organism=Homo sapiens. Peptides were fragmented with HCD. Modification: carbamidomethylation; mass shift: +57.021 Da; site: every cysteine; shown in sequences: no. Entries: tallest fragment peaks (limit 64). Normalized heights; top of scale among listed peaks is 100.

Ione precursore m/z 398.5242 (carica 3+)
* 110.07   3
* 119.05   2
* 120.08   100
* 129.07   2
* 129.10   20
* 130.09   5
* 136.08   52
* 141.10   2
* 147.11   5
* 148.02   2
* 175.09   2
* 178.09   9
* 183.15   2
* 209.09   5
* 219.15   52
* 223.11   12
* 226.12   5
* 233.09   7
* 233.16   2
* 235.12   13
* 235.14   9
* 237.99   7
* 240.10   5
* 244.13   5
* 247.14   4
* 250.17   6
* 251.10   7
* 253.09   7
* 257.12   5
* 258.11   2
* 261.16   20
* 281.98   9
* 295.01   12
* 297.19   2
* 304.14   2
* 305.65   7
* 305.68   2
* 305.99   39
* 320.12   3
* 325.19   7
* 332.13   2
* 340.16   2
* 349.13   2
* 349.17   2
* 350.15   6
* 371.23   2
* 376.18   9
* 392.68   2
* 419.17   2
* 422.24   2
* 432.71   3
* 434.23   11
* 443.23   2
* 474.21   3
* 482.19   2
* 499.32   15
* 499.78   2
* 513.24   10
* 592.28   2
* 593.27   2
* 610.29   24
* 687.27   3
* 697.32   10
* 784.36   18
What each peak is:
147.11: y1 +K
261.16: y2 +N
376.18: y3 +D
513.24: y4 +H
257.12: y4²⁺
610.29: y5 +P
305.65: y5²⁺
697.32: y6 +S
349.17: y6²⁺
784.36: y7 +S
392.68: y7²⁺
474.21: y8²⁺ +Y
247.14: b2 +FV
129.10: y1-H2O
130.09: y1-NH3
244.13: y2-NH3
592.28: y5-H2O
593.27: y5-NH3
340.16: y6-H2O²⁺
219.15: a2
223.11: YS-CO internal
233.09: YS-H2O internal
235.12: PH internal
251.10: YS internal
253.09: HD internal
350.15: PHD internal
110.07: immonium H
120.08: immonium F
136.08: immonium Y
Best match: FVYSSPHDNK
Confidence: confident, 99%
Modified residues: none | Precursor mass error: -0.4 ppm | Backbone bonds with an ion: 8 of 9 | Species: Homo sapiens